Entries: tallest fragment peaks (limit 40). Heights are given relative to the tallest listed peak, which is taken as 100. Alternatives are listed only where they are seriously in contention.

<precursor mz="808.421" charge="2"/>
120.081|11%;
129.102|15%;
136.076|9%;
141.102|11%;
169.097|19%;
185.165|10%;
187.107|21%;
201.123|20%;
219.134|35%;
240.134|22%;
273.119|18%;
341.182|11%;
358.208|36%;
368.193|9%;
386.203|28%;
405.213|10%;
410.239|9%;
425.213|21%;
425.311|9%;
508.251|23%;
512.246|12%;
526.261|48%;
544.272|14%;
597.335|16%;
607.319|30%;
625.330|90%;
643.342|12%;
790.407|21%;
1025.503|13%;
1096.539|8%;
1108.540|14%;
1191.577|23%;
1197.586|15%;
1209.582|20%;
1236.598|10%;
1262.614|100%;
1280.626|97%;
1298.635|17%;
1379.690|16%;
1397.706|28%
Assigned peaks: {"219.13": "y2", "169.10": "b2", "240.13": "b3", "341.18": "b4", "1025.50": "b10", "1096.54": "b11", "1197.59": "b12", "1298.64": "b13", "1397.71": "b14", "201.12": "y2-H2O", "1280.63": "b13-H2O", "1379.69": "b14-H2O", "141.10": "a2", "120.08": "imm. F"}
Matches:
- APATTFAHLDATTVLS (near certain, 99%)
Elemental formula: C72H114N18O24; Matched intensity: 34%; Bond coverage: 8 of 15; Organism: Homo sapiens; Order not fixed by the main ion series: A1-P2, T5-D10, L15-S16

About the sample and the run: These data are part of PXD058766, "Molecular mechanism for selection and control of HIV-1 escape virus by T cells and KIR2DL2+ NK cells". The study covers Homo sapiens and Human immunodeficiency virus 1. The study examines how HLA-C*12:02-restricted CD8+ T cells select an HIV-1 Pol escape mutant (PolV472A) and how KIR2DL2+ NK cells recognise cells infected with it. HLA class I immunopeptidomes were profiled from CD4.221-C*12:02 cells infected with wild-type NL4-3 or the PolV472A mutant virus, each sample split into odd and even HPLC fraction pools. Recorded for this sample: strain: CD4.221-C*12:02; material: B lymphoblastoid cells; treatment: HIV-1 NL4-3 PolV472A infection; genotype: virus Pol V472A mutant; time: 3 days post infection; extract: HLA class I peptides (W6/32 immunoprecipitation); fraction: odd fraction pool. Undigested sample; no protease applied. Measured on Q Exactive HF.